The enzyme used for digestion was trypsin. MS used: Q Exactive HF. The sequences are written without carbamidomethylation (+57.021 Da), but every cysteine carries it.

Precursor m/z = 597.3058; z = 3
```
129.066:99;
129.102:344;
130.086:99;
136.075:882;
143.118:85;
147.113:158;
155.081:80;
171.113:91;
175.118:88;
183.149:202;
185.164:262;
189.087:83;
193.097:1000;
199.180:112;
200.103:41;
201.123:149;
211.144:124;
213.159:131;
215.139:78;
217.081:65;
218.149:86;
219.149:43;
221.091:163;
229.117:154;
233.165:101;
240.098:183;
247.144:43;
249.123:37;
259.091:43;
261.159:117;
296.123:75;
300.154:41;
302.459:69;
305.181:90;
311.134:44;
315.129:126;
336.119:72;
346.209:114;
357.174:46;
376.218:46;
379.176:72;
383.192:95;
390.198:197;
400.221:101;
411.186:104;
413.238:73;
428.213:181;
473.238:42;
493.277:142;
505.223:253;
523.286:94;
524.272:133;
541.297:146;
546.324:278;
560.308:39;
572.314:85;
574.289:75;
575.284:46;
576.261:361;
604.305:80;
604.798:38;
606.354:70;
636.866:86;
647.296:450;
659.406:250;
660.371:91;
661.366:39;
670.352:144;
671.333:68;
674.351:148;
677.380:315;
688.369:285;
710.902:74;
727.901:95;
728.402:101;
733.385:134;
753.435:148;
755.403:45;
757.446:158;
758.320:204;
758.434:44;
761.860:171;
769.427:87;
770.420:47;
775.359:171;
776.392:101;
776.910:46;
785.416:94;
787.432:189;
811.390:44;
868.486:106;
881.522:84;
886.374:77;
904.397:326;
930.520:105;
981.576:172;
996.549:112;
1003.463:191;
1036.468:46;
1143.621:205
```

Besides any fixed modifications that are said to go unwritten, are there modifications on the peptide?
No, none.

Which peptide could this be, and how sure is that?
QADIIFVVEQAADNEK
P(correct): 99%

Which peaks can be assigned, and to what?
m/z 147.113: y1
m/z 390.198: y3
m/z 505.223: y4
m/z 576.261: y5
m/z 647.296: y6
m/z 775.359: y7
m/z 904.397: y8
m/z 1003.463: y9
m/z 200.103: b2
m/z 315.129: b3
m/z 428.213: b4
m/z 541.297: b5
m/z 688.369: b6
m/z 787.432: b7
m/z 1143.621: b10
m/z 129.102: y1-H2O
m/z 130.086: y1-NH3
m/z 758.320: y7-NH3
m/z 379.176: y7-H2O²⁺
m/z 886.374: y8-H2O
m/z 411.186: b4-NH3
m/z 523.286: b5-H2O
m/z 524.272: b5-NH3
m/z 670.352: b6-H2O
m/z 671.333: b6-NH3
m/z 769.427: b7-H2O
m/z 868.486: b8-H2O
m/z 400.221: a4
m/z 660.371: a6
m/z 300.154: ADI internal
m/z 357.174: VEQ internal
m/z 413.238: ADII internal

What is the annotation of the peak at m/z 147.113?
At m/z 147.113 the ion is y1, which denotes the last residue (K), charge 1+.